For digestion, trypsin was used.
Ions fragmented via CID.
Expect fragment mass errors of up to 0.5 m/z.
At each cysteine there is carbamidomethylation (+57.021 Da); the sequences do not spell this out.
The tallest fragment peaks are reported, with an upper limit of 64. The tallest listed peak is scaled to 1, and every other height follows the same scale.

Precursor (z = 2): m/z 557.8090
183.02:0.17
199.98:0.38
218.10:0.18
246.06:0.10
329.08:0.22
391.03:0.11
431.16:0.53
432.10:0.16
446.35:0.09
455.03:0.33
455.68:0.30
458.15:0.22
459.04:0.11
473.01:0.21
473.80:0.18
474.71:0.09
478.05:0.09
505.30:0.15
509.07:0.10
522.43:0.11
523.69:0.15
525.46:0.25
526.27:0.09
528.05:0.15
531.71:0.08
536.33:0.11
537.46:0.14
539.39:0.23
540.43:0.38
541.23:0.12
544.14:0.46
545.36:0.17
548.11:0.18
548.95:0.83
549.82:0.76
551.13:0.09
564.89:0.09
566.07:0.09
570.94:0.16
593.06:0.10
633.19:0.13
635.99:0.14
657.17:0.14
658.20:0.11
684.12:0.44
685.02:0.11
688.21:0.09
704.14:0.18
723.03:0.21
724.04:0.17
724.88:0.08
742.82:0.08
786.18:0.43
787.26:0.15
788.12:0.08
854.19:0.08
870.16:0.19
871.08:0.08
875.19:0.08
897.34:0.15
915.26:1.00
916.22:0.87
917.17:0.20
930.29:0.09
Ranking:
* AQEELVQVAK | almost certain
PTMs: none; Elemental formula: C48H83N13O17; Calculated monoisotopic mass: 1113.6030 Da; Error: +0.4 ppm; Bond coverage: 6 of 9; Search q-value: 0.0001; Neutral mass: 1113.603 Da; Order not fixed by the main ion series: V6-V8, A9-K10
Explained peaks:
m/z 218.10: y2
m/z 544.14: y5
m/z 657.17: y6
m/z 786.18: y7
m/z 915.26: y8
m/z 522.43: y9++
m/z 199.98: b2
m/z 329.08: b3
m/z 458.15: b4
m/z 897.34: b8
m/z 183.02: b2-NH3
m/z 548.95: precursor-H2O++
m/z 787.26: y7 isotope